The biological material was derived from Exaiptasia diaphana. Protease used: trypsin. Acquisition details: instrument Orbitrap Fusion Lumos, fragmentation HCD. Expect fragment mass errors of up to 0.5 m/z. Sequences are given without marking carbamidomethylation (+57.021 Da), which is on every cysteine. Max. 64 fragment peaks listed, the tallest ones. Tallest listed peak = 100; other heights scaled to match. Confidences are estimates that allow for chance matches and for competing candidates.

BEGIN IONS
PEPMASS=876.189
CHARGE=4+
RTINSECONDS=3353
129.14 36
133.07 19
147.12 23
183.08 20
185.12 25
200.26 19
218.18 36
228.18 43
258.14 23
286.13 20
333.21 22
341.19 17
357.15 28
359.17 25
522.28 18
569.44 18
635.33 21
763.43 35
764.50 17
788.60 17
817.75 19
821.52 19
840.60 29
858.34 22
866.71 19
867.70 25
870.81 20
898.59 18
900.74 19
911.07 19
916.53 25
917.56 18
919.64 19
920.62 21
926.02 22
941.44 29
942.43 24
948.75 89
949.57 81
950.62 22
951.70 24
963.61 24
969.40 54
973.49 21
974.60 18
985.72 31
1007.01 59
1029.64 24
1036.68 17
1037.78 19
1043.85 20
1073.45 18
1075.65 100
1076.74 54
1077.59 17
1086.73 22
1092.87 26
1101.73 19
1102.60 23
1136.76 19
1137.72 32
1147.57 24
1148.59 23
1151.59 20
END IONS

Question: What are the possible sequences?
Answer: LNEQIEEEEDAKQALQKQM[Oxidation]QSVQTQLLDAK [99%]

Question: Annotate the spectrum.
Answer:
y1-H2O: 129.14
y1: 147.12
a2 or y2-H2O: 200.26
y2: 218.18
b2: 228.18
y3: 333.21
b3: 357.15
y7: 788.60
b15²⁺: 870.81
y8: 916.53
y8 iso1: 917.56
b16-H2O²⁺ or y24³⁺: 926.02
y17²⁺: 973.49
y18²⁺: 1037.78
y19²⁺: 1101.73
y10: 1102.60
b19²⁺: 1136.76

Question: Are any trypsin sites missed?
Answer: 2 skipped, after K12 and K17.